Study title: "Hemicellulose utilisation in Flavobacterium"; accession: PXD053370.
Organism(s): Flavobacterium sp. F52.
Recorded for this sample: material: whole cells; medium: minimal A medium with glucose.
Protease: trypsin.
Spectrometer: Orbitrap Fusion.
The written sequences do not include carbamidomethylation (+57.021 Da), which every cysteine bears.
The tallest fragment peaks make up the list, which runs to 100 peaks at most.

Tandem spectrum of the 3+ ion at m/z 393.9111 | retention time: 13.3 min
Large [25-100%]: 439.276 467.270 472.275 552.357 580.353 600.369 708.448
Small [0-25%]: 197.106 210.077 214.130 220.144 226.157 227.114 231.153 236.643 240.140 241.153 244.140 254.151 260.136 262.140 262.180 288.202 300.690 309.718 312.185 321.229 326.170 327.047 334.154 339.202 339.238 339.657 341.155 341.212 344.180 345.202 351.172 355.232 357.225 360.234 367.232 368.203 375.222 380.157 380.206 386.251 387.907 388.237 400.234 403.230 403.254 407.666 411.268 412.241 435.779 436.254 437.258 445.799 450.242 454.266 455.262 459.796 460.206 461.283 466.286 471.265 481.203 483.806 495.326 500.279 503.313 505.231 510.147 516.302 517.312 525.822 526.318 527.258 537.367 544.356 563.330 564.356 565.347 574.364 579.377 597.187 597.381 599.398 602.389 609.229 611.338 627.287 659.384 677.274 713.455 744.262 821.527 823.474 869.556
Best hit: GRPGVIKPIDK
Match confidence: 99%
Modified residues: none; Elemental formula: C53H94N16O14; Calculated mass: 1178.7135 Da; Precursor mass error: -1.8 ppm; Residues the ladder does not order: G1-R2
Peak identities:
y4	472.275
b5	467.270
a6	552.357
b6	580.353
b7	708.448
a5	439.276
y5	600.369
y3	375.222
y2	262.140
b4	368.203
internal PID	326.170
b8^2	403.254
b10^2	517.312
y4-H2O	454.266
y6	713.455
b9^2	459.796
internal IKP	339.238
b5-NH3	450.242
y5^2	300.690
y9^2	483.806
y4^2	236.643
b4-NH3	351.172
y6^2	357.225
internal PGV	254.151
b2	214.130
internal PGVIK	495.326
b2-NH3	197.106
parent-NH3^3	388.237
y8	869.556
internal PGVI	367.232
parent-H2O^3	387.907
b6-NH3	563.330